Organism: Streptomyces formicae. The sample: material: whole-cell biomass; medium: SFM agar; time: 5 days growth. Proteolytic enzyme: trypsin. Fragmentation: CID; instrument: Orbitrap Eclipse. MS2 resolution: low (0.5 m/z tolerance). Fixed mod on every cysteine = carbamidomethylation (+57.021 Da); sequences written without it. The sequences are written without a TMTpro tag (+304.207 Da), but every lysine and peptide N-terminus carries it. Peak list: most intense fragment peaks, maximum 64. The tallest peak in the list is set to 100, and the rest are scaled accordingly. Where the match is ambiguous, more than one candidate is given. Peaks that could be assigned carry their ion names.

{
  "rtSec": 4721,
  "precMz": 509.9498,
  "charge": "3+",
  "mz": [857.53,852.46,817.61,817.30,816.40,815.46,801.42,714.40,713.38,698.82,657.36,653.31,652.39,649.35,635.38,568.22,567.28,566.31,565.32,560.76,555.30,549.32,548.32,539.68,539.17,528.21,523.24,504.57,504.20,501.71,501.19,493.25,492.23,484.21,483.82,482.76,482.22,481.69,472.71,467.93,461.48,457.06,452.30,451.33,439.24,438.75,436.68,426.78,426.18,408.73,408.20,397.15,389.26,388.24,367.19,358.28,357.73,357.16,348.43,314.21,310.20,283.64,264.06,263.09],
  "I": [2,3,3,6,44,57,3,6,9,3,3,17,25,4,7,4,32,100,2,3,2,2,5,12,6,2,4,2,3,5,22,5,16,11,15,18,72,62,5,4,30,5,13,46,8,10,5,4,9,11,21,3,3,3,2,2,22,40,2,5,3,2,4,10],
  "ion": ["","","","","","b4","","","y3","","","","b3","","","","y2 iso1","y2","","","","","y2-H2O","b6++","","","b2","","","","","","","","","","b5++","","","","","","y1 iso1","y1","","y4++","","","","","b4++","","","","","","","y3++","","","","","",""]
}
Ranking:
  AFEYFDK [0.98]
PTMs: only the fixed ones | Chemical formula: C61[13C]14H108N10[15N]4O19 | Calculated mass: 1526.8266 Da | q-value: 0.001 | Measured neutral mass: 1526.828 Da